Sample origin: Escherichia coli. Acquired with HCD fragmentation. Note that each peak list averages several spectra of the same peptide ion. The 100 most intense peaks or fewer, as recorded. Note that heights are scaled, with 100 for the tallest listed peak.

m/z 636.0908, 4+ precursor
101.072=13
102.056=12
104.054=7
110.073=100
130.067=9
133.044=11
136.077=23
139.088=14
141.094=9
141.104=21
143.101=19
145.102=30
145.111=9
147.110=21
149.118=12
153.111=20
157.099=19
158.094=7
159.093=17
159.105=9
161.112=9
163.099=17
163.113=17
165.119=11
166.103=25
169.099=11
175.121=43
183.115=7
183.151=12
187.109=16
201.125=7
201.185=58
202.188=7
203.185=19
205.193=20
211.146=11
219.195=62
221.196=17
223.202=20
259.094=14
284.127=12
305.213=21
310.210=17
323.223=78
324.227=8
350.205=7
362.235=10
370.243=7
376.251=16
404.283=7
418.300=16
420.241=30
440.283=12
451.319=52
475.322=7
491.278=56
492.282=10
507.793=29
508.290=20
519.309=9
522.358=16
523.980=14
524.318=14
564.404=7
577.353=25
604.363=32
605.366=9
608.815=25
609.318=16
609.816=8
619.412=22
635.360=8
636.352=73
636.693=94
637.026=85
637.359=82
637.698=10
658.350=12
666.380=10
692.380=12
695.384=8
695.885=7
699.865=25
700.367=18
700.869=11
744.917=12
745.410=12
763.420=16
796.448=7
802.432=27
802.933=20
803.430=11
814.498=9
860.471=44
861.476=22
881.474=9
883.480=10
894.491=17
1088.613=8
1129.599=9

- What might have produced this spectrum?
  {"[iTRAQ8plex]-LLHAMGC[Carbamidomethyl]EVTAFSSNPAK[iTRAQ8plex]": 0.99}

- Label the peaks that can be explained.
  102.056 = immonium E | 104.054 = immonium M | 110.073 = immonium H | 133.044 = immonium C(cam) | 305.213 = intact tag | 310.210 = y3^2 | 370.243 = b4^2 | 418.300 = b1 | 451.319 = y1 | 522.358 = y2 | 608.815 = b8^2 | 609.318 = b8^2+i | 609.816 = b8^2+2i | 619.412 = y3 | 658.350 = b9^2 | 699.865 = b10-H2O^2 | 700.367 = b10-H2O^2+i | 700.869 = b10-H2O^2+2i

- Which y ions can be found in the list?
  y1, y2 and y3.

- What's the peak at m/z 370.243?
  The ion b4^2 gives the peak at m/z 370.243; it corresponds to the first 4 residues (LLHA), charge 2+.